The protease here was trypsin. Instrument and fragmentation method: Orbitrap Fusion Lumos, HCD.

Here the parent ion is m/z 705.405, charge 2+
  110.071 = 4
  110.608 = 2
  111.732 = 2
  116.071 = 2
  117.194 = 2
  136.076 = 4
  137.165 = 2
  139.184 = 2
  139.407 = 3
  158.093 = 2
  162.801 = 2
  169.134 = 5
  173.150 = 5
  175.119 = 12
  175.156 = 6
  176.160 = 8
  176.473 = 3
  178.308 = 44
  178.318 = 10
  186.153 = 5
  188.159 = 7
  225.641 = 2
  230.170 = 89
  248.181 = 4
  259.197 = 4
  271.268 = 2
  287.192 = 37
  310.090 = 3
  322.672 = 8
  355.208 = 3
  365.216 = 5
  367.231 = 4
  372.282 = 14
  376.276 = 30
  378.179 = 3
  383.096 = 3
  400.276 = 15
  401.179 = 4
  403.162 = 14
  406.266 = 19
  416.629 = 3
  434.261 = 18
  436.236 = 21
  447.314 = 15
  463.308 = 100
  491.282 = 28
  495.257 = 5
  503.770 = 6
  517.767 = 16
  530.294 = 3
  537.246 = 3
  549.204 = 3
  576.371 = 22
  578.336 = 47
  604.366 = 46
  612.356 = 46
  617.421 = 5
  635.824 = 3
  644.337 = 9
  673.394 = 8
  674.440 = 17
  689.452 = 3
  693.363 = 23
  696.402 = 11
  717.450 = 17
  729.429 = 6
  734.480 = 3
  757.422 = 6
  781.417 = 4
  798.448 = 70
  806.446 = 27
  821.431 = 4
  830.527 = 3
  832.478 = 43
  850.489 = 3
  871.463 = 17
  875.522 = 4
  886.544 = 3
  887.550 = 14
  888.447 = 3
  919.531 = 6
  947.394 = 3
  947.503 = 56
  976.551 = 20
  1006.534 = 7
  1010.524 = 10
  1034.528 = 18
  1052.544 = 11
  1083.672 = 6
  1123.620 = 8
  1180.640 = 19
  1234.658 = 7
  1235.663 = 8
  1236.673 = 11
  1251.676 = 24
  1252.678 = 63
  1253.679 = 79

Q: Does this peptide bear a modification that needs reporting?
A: Reportable modification: yes; a TMT 6/10/11-plex tag on the N-terminus and a TMT 6/10/11-plex tag on K9.

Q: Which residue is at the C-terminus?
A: Residue: lysine (K).

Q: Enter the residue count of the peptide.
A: It has 9 residues.

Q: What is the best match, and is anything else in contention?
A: (+229.16)-GFGIIDDSK(+229.16) [very high]

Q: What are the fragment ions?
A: tag ion at 230.170, a1 at 259.197, b1 at 287.192, y1 at 376.276, a2 at 406.266, b2 at 434.261, y2 at 463.308, b3 at 491.282, a4 at 576.371, y3 at 578.336, b4 at 604.366, a5 at 689.452, y4 at 693.363, precursor-H2O^2 at 696.402, b5 at 717.450, y5 at 806.446, b6 at 832.478, y6 at 919.531, b7 at 947.503, y7 at 976.551, b8 at 1034.528, y8 at 1123.620
Another precursor seems to contribute: (+229.16)-HYGGINYPVGGVGGIAK(+229.16) [z=3] - y2 at 447.314, b2 at 530.294, y4 at 617.421, b4 at 644.337, y5 at 674.440, b5 at 757.422, y7 at 830.527, b6 at 871.463, y8 at 887.550, y10 at 1083.672